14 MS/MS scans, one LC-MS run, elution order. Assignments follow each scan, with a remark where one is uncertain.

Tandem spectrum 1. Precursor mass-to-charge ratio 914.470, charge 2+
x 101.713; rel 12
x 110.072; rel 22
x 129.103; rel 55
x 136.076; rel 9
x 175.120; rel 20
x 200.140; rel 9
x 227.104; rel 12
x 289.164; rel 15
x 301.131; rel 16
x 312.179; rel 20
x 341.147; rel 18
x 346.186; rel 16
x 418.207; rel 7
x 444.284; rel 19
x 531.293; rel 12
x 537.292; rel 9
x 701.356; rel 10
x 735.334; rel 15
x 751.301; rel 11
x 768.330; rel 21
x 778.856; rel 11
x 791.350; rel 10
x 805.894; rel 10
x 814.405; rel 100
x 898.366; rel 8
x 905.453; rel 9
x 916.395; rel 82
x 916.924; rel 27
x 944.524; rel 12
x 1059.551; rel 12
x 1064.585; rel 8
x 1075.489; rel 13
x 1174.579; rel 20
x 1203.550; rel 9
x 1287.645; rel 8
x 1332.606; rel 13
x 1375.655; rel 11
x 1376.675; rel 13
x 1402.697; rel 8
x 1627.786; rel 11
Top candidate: AKPENLDDEGKVIENR picked at isotope +1
Reliability: secure, 99%
Chemical formula: C76H127N23O29 | Protein match: Arp2/3 complex 34 kDa subunit (ARC35, Q5AA47) | Protein's organism: Candida albicans
Ions assigned:
ion	m/z
y1 +R	175.120
y2 +N	289.164
y3 +E	418.207
y4 +I	531.293
y8	944.524
y9 +D	1059.551
y10 +D	1174.579
y12 2+ +NL	701.356
y14 2+ +PE	814.405
b2 +AK	200.140
y14-NH3 2+	805.894
p-NH3 2+	905.453
internal PEN	341.147

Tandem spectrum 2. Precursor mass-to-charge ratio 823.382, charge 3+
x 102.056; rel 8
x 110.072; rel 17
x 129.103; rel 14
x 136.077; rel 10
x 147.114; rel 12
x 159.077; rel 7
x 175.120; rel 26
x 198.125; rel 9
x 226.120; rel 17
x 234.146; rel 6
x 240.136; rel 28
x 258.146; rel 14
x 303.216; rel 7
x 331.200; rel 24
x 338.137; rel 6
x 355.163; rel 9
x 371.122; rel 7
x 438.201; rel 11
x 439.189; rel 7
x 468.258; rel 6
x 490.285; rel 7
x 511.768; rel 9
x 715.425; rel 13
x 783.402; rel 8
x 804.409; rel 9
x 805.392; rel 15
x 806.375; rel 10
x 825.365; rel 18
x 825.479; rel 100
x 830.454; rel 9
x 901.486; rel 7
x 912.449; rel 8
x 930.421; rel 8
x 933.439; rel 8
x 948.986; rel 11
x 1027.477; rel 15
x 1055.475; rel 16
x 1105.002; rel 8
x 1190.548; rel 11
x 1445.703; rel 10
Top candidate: ASVVSYGHNYENDEADNGQIRK picked at isotope +2
Reliability: probable, 90%
Chemical formula: C103H156N32O39 | Protein match: Multiple drug resistance-associated protein-like transporter 1 (MLT1, Q5A762) | Protein's organism: Candida albicans
Ions assigned:
ion	m/z
y1 +K	147.114
y2 +R	303.216
y6	715.425
y7 +D	830.454
y8 +A	901.486
y16 2+	930.421
y18 2+ +SY	1055.475
y19 2+ +V	1105.002
b2 +AS	159.077
b3 +V	258.146
y1-H2O	129.103
b3-H2O	240.136
E immonium	102.056
H immonium	110.072
Y immonium	136.077

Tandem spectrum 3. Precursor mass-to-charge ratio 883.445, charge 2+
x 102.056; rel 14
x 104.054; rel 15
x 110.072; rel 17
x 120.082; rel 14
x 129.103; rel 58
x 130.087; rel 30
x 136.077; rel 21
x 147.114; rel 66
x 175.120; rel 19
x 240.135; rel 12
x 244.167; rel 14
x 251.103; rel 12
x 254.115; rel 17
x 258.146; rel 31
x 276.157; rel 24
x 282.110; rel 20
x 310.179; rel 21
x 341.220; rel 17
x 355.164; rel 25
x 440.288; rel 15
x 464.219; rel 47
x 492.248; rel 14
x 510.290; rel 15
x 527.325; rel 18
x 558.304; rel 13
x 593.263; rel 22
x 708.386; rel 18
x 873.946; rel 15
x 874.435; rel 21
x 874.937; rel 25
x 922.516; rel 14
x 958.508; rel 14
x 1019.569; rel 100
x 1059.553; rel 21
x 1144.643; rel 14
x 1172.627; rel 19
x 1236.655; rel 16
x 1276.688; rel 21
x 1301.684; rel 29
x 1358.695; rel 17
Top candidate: RLNTSIGSETIEGMEK picked at isotope +1
Reliability: probable, 90%
Chemical formula: C72H125N21O28S | Protein match: Mitochondrial intermediate peptidase (OCT1, Q59RK9) | Protein's organism: Candida albicans
Ions assigned:
ion	m/z
y1 +K	147.114
y2 +E	276.157
y4 +GM	464.219
y5 +E	593.263
b9	958.508
b10 +T	1059.553
b11 +I	1172.627
b12 +E	1301.684
b13 +G	1358.695
y1-H2O	129.103
y1-NH3	130.087
y2-H2O	258.146
a11	1144.643
p-H2O 2+	873.946
p-NH3 2+	874.435
E immonium	102.056
M immonium	104.054
p-NH3 2+ isotope	874.937

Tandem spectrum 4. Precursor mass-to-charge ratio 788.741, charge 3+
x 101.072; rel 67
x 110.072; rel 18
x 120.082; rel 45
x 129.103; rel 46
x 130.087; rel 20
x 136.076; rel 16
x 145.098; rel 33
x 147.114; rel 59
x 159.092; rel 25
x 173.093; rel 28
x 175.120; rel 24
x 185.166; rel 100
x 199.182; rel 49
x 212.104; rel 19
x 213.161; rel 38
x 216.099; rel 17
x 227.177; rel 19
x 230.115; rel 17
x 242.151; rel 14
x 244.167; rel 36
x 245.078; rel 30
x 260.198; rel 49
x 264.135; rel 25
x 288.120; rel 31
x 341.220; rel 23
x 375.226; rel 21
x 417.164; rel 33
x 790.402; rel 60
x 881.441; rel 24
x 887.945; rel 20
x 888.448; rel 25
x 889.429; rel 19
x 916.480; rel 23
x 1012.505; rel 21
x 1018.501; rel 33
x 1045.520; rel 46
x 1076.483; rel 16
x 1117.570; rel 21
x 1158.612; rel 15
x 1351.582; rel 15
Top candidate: VIQTFSQQQSVVHSYNQEIK picked at isotope +1
Reliability: probable, 85%
Chemical formula: C104H163N29O34
Ions assigned:
ion	m/z
y1 +K	147.114
y2 +I	260.198
y7	881.441
y8 +H	1018.501
y9 +V	1117.570
y15 2+	887.945
b2 +VI	213.161
b3 +Q	341.220
y1-H2O	129.103
y1-NH3	130.087
a2	185.166
Q immonium	101.072
H immonium	110.072
F immonium	120.082
Y immonium	136.076
y15 2+ isotope	888.448

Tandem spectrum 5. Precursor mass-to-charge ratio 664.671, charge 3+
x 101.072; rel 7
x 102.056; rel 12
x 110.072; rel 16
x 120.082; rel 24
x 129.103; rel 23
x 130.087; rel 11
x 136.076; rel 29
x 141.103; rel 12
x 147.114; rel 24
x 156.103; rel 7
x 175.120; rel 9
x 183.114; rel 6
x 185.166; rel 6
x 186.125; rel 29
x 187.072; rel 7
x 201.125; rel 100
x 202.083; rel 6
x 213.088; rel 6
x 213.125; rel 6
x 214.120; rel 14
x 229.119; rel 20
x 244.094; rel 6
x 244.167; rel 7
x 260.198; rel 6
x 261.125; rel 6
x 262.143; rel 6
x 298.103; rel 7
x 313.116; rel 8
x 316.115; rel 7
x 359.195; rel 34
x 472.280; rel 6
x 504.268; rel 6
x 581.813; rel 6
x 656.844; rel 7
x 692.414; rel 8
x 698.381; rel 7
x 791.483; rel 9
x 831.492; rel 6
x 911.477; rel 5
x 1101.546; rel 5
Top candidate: DIEGEEVVAHVNPELPDK picked at isotope +2
Reliability: probable, 90%
Chemical formula: C86H136N22O32 | Protein match: Translation termination factor eRF1 (ERF1, Q59ZH8) | Protein's organism: Candida albicans
Ions assigned:
ion	m/z
y1 +K	147.114
y2 +D	262.143
y3 +P	359.195
y4 +L	472.280
y6 +PE	698.381
b2 +DI	229.119
y1-H2O	129.103
y1-NH3	130.087
a2	201.125
internal VN-CO	186.125
internal EG	187.072
internal PD	213.088
internal VN	214.120
internal EGE-H2O	298.103
internal EGE	316.115
E immonium	102.056
H immonium	110.072

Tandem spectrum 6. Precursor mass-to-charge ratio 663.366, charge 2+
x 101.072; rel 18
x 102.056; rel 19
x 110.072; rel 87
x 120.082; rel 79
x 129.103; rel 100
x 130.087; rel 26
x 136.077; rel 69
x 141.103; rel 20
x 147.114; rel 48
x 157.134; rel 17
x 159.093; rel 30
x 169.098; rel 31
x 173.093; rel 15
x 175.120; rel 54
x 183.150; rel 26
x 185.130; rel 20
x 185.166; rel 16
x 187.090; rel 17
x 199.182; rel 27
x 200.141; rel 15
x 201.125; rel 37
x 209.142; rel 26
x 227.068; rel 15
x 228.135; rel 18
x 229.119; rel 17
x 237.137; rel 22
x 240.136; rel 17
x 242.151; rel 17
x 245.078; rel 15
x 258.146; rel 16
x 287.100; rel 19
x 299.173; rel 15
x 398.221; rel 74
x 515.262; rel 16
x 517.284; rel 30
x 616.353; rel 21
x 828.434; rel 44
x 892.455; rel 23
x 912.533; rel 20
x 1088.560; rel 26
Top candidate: LFHVPDVPAMAK picked at isotope +1
Reliability: probable, 85%
Chemical formula: C62H97N15O15S | Protein match: SURF1-like protein (SHY1, Q5APC5) | Protein's organism: Candida albicans
Ions assigned:
ion	m/z
y1 +K	147.114
y5	517.284
y6 +V	616.353
y8 +PD	828.434
b3 +LFH	398.221
y1-H2O	129.103
y1-NH3	130.087
y2-H2O	200.141
y2-NH3	201.125
H immonium	110.072
F immonium	120.082

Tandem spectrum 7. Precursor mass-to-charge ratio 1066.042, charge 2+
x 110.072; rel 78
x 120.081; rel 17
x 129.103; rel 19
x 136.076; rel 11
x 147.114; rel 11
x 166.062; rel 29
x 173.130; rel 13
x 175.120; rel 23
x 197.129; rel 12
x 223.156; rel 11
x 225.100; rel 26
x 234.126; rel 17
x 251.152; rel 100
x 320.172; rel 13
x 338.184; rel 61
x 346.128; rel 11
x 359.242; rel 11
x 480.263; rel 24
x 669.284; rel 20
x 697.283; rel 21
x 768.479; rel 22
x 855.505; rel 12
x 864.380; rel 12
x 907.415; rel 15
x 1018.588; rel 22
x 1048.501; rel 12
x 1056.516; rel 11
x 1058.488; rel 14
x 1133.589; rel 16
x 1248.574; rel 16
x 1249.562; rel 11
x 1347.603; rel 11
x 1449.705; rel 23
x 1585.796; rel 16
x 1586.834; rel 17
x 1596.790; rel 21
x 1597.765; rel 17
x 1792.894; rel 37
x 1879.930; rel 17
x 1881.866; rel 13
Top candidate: IHSPVFSNDDYSPQAIAIR picked at isotope +1
Reliability: secure, 99%
Chemical formula: C95H144N26O30 | Protein match: Tyrosine specific protein phosphatases domain-containing protein (CAALFM_C500750CA, A0A1D8PN11) | Protein's organism: Candida albicans
Ions assigned:
ion	m/z
y1 +R	175.120
y3 +AI	359.242
y7	768.479
y8 +S	855.505
y10 +DY	1133.589
y13 +SND	1449.705
y14 +F	1596.790
y16 +PV	1792.894
y17 +S	1879.930
b2 +IH	251.152
b3 +S	338.184
b3-H2O	320.172
a2	223.156
internal PV	197.129
internal HS	225.100
H immonium	110.072
F immonium	120.081
Y immonium	136.076

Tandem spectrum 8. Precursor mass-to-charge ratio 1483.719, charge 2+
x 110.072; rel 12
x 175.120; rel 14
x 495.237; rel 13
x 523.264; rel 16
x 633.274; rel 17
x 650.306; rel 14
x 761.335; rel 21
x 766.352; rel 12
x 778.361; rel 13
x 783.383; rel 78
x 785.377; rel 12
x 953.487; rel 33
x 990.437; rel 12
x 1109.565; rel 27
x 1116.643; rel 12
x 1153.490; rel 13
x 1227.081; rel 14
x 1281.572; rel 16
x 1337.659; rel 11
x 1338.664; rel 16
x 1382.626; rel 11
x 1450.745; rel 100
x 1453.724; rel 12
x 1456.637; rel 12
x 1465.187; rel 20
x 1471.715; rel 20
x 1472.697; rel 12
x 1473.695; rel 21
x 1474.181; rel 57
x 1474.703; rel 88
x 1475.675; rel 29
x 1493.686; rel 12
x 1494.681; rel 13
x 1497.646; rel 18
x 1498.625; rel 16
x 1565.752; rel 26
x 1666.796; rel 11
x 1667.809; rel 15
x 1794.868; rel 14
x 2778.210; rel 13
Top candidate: QQQQHQTQYQTN[Deamidated]GGNIGVGLPYGFGSR picked at isotope +2
Reliability: probable, 90%
Chemical formula: C127H190N40O43 | Protein match: I-AAA protease (YME1, A0A1D8PME0) | Protein's organism: Candida albicans
Ions assigned:
ion	m/z
y1 +R	175.120
y5	523.264
y7 +PY	783.383
y9 +GL	953.487
y11 +GV	1109.565
y15	1450.745
y16 +N[Deamidated]	1565.752
y17 +T	1666.796
y18 +Q	1794.868
b5	650.306
b6 +Q	778.361
y7-NH3	766.352
b4-H2O	495.237
b5-NH3	633.274
b6-NH3	761.335
b8-NH3	990.437
b9-NH3	1153.490
b10-NH3	1281.572
b11-NH3	1382.626
b12-NH3	1497.646
p-H2O 2+	1473.695
p-NH3 2+	1474.181
H immonium	110.072
y17 isotope	1667.809

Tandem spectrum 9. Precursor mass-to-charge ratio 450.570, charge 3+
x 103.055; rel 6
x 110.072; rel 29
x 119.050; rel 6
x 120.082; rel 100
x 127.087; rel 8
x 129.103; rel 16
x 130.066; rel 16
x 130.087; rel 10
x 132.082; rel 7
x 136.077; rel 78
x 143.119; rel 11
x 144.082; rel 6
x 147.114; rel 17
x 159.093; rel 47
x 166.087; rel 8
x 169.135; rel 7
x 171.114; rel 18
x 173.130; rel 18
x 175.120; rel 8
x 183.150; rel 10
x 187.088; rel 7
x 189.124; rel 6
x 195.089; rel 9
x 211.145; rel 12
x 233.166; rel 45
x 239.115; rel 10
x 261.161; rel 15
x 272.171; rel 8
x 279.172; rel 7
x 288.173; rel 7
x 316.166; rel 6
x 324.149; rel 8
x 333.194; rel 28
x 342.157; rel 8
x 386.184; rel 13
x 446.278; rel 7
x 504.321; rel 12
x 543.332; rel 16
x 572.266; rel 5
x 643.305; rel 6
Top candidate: FTHWAYPLWK picked at isotope +1
Reliability: secure, 99%
Chemical formula: C70H89N15O13 | Protein match: Holocytochrome c-type synthase (CYC3, A0A1D8PN32) | Protein's organism: Candida albicans
Ions assigned:
ion	m/z
y1 +K	147.114
y2 +W	333.194
y3 +L	446.278
y4 +P	543.332
y4 2+	272.171
b3 +FTH	386.184
b4 +W	572.266
b5 +A	643.305
y1-H2O	129.103
y1-NH3	130.087
y2-NH3	316.166
internal PL-CO	183.150
internal PL	211.145
internal TH	239.115
internal HW	324.149
H immonium	110.072
F immonium	120.082
Y immonium	136.077
W immonium	159.093

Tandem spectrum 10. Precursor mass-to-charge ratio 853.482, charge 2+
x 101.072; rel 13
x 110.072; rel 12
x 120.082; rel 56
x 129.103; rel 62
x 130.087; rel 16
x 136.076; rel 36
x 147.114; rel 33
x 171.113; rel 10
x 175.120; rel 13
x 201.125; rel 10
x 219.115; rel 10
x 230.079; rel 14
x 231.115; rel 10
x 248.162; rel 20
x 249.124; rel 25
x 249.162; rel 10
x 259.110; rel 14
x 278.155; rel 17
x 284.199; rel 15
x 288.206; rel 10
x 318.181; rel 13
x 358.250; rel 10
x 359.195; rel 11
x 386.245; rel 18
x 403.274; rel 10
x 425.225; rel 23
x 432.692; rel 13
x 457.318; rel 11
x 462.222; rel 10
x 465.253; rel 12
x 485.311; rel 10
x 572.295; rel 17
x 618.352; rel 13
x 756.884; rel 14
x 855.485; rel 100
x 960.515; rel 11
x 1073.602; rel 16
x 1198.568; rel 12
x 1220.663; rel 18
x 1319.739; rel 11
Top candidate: KGTVVFLDNILQETK picked at isotope +1
Reliability: secure, 99%
Chemical formula: C77H129N19O24 | Protein match: arginine--tRNA ligase (CAALFM_C101530CA, A0A1D8PCI5) | Protein's organism: Candida albicans
Ions assigned:
ion	m/z
y1 +K	147.114
y2 +T	248.162
y5 +LQE	618.352
y8 +DNI	960.515
y9 +L	1073.602
y10 +F	1220.663
y11 +V	1319.739
b4	386.245
b5 +V	485.311
y1-H2O	129.103
y1-NH3	130.087
y3-H2O	359.195
a4	358.250
a5	457.318
Q immonium	101.072
F immonium	120.082

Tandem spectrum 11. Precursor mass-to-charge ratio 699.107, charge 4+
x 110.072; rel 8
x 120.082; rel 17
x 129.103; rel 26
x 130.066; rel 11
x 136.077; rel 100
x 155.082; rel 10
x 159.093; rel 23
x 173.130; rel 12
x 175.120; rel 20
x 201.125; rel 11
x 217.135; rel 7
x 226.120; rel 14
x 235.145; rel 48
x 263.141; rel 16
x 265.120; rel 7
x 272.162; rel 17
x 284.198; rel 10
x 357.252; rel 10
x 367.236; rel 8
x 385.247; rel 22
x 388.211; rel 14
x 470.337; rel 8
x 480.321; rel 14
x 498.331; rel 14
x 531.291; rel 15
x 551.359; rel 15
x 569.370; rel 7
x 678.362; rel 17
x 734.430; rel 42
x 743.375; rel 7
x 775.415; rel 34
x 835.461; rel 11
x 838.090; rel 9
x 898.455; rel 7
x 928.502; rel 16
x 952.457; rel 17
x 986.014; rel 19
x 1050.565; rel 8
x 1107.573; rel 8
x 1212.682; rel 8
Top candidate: VYEWDKDWSDVRPINLPFNIER picked at isotope +2
Reliability: secure, 99%
Chemical formula: C129H187N33O37 | Protein match: Uncharacterized protein (CAALFM_C102490CA, Q5AIB5) | Protein's organism: Candida albicans
Ions assigned:
ion	m/z
y1 +R	175.120
y4 +NIE	531.291
y5 +F	678.362
y6 +P	775.415
y6 2+	388.211
y10	1212.682
y12 2+ +VR	734.430
y14 2+ +SD	835.461
y15 2+ +W	928.502
y16 2+ +D	986.014
y18 2+ +DK	1107.573
b2 +VY	263.141
b15 2+	952.457
a2	235.145
F immonium	120.082
Y immonium	136.077
W immonium	159.093

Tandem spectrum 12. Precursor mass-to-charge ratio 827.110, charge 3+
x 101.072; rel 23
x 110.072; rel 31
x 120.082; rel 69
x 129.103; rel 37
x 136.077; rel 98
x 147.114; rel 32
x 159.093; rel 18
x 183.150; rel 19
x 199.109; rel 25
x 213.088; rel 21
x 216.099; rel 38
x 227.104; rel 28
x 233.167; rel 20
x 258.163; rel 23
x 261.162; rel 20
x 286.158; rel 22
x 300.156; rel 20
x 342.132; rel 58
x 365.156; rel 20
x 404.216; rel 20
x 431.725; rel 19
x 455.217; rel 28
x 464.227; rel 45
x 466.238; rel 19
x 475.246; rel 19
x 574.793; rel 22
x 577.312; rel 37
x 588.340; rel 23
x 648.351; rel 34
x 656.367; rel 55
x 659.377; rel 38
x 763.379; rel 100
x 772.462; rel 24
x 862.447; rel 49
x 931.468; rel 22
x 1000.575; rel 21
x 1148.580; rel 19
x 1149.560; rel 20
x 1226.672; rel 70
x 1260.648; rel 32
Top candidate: PDELNHDLELMGIKTKWPITK picked at isotope +1
Reliability: outside chance, 25%
Competing matches: ATNLEILLSYVPESQLSTEELK picked at isotope +2 (outside chance, 15%)
Ions assigned (top candidate):
ion	m/z
y1 +K	147.114
b2 +PD	213.088
b3 +E	342.132
b4 +L	455.217
y1-H2O	129.103
H immonium	110.072
W immonium	159.093

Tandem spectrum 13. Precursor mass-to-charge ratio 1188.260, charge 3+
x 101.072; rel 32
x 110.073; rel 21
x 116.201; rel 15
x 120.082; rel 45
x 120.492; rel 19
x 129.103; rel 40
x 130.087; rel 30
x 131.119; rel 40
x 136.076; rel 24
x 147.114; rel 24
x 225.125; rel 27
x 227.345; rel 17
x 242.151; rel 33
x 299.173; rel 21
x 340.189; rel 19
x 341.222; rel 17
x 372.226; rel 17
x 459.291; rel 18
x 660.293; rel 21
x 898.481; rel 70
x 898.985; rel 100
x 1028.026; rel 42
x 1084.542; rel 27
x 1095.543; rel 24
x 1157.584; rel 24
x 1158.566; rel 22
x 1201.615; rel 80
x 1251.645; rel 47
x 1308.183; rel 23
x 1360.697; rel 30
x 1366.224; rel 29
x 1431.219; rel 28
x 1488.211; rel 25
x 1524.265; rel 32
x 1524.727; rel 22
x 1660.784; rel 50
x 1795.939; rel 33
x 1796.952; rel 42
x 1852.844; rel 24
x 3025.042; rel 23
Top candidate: LQGSEADMDLVSFIGSDPELAN[Deamidated]VGREEIEQALK picked at isotope +1
Reliability: favoured, 80%
Competing matches: LQGSEADMDLVSFIGSDPELANVGREEIEQALK picked at isotope +2 (outside chance, 5%)
Protein match: Elf1p (ELF1, A0A1D8PTY4) | Protein's organism: Candida albicans
Ions assigned (top candidate):
ion	m/z
y1 +K	147.114
y4 +QAL	459.291
y16	1796.952
y16 2+	898.985
y23 2+	1251.645
y24 2+ +L	1308.183
y26 2+ +MD	1431.219
y28 2+ +AD	1524.265
y31 2+ +GSE	1660.784
b2 +LQ	242.151
b3 +G	299.173
y1-H2O	129.103
y1-NH3	130.087
b2-NH3	225.125
internal PEL	340.189
Q immonium	101.072
F immonium	120.082

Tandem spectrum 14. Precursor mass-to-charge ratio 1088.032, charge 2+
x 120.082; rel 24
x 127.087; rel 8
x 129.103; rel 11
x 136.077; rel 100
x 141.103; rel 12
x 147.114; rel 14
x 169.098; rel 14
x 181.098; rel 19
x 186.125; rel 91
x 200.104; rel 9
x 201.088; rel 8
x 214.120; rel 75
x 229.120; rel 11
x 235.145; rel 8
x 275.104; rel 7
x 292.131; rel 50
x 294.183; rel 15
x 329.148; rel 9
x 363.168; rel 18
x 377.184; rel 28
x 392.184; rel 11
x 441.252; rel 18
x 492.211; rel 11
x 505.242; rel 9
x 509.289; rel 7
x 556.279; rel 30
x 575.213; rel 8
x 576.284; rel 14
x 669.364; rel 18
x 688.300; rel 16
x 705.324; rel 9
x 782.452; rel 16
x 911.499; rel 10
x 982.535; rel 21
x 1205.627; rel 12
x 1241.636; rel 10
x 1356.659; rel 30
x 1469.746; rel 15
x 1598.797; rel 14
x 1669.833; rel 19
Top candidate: NVYQAEIDC[Carbamidomethyl]VAELIDFFK picked at isotope +1
Reliability: secure, 99%
Chemical formula: C99H148N22O31S | Protein match: Multifunctional fusion protein (PUT2, Q5AK46) | Protein's organism: Candida albicans
Ions assigned:
ion	m/z
y1 +K	147.114
y2 +F	294.183
y3 +F	441.252
y4 +D	556.279
y5 +I	669.364
y6 +L	782.452
y7 +E	911.499
y8 +A	982.535
y10 +C[Carbamidomethyl]V	1241.636
y11 +D	1356.659
y12 +I	1469.746
y13 +E	1598.797
y14 +A	1669.833
b2 +NV	214.120
b3 +Y	377.184
b4 +Q	505.242
b5 +A	576.284
b6 +E	705.324
y1-H2O	129.103
b6-NH3	688.300
a2	186.125
internal QA	200.104
internal AE	201.088
internal ID	229.120
internal YQ	292.131
internal QAE	329.148
internal YQA	363.168
internal YQAE	492.211
F immonium	120.082
Y immonium	136.077

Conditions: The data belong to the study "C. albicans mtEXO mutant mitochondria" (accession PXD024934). Material from Candida albicans was analysed. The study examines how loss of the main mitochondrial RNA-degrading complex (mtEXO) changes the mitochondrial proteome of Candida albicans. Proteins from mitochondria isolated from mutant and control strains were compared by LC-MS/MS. Experimental condition: material: isolated mitochondria; extract: FASP trypsin digest. Digestion of the proteins employed trypsin. These are HCD spectra acquired on LTQ Orbitrap Elite.